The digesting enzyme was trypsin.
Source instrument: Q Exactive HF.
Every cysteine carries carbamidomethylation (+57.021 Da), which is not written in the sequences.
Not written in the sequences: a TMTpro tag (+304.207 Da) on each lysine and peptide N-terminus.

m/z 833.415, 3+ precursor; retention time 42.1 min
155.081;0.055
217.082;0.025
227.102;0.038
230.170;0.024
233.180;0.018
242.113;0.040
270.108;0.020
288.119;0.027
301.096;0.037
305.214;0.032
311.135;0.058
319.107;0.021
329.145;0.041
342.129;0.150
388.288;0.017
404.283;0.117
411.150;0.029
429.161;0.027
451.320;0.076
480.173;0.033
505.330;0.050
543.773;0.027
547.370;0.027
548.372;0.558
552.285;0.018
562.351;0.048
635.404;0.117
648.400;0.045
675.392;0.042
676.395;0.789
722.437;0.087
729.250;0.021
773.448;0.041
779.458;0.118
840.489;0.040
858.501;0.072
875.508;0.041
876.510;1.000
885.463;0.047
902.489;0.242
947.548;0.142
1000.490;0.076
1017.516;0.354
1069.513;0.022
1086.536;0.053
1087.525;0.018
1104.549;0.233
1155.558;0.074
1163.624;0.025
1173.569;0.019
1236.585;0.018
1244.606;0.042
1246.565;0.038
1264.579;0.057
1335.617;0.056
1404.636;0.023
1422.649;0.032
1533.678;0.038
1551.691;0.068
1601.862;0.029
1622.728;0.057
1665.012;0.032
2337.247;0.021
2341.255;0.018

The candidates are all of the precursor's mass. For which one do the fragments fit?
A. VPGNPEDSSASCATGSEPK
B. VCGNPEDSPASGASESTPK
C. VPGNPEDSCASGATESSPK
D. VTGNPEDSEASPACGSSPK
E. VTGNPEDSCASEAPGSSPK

E, i.e. VTGNPEDSCASEAPGSSPK. Matched b and y ions stand at 3 for A, 3 for B, 5 for C, 13 for D and 21 for E.

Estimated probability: 99%
Ions assigned:
* 155.081 = int. PG
* 217.082 = int. SE
* 227.102 = int. PE
* 242.113 = int. PGS
* 270.108 = int. ASE-18
* 288.119 = int. ASE
* 301.096 = int. SCA-18
* 305.214 = cleaved tag
* 319.107 = int. SCA
* 329.145 = int. PGSS
* 342.129 = int. PED
* 404.283 = b1
* 429.161 = int. PEDS
* 451.320 = y1
* 505.330 = b2
* 548.372 = y2
* 562.351 = b3
* 635.404 = y3
* 648.400 = a4
* 676.395 = b4
* 722.437 = y4
* 773.448 = b5
* 779.458 = y5
* 858.501 = y6-18
* 876.510 = y6
* 885.463 = b6-17
* 902.489 = b6
* 947.548 = y7
* 1000.490 = b7-17
* 1017.516 = b7
* 1086.536 = b8-18
* 1087.525 = b8-17
* 1104.549 = b8
* 1163.624 = y9
* 1236.585 = a9
* 1246.565 = b9-18
* 1264.579 = b9
* 1335.617 = b10
* 1404.636 = b11-18
* 1422.649 = b11
* 1533.678 = b12-18
* 1551.691 = b12
* 1622.728 = b13